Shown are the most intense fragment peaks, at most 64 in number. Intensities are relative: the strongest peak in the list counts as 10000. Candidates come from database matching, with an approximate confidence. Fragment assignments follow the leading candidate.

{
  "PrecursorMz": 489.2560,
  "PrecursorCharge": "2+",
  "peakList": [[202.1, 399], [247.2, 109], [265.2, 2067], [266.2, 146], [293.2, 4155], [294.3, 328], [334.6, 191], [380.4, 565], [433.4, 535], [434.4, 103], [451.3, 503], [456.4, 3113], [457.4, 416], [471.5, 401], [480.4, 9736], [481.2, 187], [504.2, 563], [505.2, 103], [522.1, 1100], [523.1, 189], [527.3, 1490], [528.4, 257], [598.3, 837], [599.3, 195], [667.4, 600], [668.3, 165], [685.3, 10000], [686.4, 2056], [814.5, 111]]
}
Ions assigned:
a2	265.2
b2	293.2
b3	380.4
b4-H2O	433.4
b4-H2O isotope	434.4
b4	451.3
y4	456.4
y4 isotope	457.4
precursor-H2O++	480.4
b5-H2O	504.2
b5-H2O isotope	505.2
b5	522.1
b5 isotope	523.1
y5	527.3
y5 isotope	528.4
y6	598.3
y6 isotope	599.3
y7-H2O	667.4
y7-H2O isotope	668.3
y7	685.3
y7 isotope	686.4
Possible identities:
  YESAAPIAR: very high, 99%
Modified residues: none; Calculated mass: 976.4978 Da; Share of listed intensity explained: 95%; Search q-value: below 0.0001; Species: Bemisia tabaci; Neutral mass: 976.497 Da

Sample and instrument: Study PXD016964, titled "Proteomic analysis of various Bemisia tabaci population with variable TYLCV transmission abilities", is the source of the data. The biological source of the sample is Bemisia tabaci. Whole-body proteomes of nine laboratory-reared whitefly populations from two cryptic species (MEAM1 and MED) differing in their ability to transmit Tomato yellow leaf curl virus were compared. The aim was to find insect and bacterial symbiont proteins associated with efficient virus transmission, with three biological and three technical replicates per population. The sample: material: whole adult insects; medium: cotton seedlings. Digest: trypsin. Note that the instrument was LTQ Orbitrap Velos. Low-resolution MS/MS; allow 0.5 m/z on fragment masses.